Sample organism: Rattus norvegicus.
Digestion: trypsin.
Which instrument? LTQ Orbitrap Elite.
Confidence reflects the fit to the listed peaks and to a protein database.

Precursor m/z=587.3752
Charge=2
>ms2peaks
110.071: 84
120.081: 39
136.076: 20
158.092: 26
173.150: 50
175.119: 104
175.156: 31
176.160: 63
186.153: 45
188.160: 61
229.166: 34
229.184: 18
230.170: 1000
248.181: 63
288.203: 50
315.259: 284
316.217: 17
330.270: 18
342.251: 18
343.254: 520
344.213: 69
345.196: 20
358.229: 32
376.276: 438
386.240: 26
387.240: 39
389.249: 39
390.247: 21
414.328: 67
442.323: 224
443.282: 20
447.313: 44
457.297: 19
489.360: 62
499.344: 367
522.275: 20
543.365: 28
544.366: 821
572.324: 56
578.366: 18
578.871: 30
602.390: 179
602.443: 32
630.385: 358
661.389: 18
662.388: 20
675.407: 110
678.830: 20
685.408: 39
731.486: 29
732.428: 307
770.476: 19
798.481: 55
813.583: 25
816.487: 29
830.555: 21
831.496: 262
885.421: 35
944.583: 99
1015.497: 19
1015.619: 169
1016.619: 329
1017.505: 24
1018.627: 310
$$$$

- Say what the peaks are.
  376.276  y1 +K[+229.1629]
447.313  y2 +A
544.366  y3 +P
675.407  y4 +M
732.428  y5 +G
831.496  y6 +V
343.254  b1 +[+229.1629]-L
442.323  b2 +V
499.344  b3 +G
630.385  b4 +M
798.481  b6 +PA
315.259  a1
414.328  a2
602.390  a4
770.476  a6
578.366  precursor-H2O(2+)
230.170  tag ion

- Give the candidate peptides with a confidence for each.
  * [+229.1629]-LVGMPAK[+229.1629] | 0.99